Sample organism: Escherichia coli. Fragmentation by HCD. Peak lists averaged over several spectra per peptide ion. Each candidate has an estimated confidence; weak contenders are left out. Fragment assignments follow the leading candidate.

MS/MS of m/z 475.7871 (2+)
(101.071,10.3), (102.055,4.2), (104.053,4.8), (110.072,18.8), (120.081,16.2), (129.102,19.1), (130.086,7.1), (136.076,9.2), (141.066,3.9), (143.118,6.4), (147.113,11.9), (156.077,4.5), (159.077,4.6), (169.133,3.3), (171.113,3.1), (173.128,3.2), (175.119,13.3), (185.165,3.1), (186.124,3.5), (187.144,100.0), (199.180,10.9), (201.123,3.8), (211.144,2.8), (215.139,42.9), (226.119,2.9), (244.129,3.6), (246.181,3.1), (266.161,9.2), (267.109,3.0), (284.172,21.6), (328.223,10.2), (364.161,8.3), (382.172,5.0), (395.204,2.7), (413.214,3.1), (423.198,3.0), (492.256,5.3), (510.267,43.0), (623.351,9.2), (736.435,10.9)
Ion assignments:
102.06  immonium E
110.07  immonium H
129.10  y1-H2O
130.09  y1-NH3
147.11  y1
187.14  a2
211.14  internal IP
215.14  b2
266.16  y2-H2O
267.11  internal EH
284.17  y2
328.22  b3
364.16  internal PEH
395.20  y3-H2O
413.21  y3
492.26  y4-H2O
510.27  y4
623.35  y5
736.44  y6
Best candidate: TLLIPEHK
How sure: almost certain, 99%
Modifications: none | Chemical formula: C44H75N11O12 | Intensity explained: 73% | Protein match: Riboflavin biosynthesis protein RibD (ribD, P25539) | Protein positions: 269-276 | Organism: Escherichia coli | Residues whose order the peaks leave open: T1-L2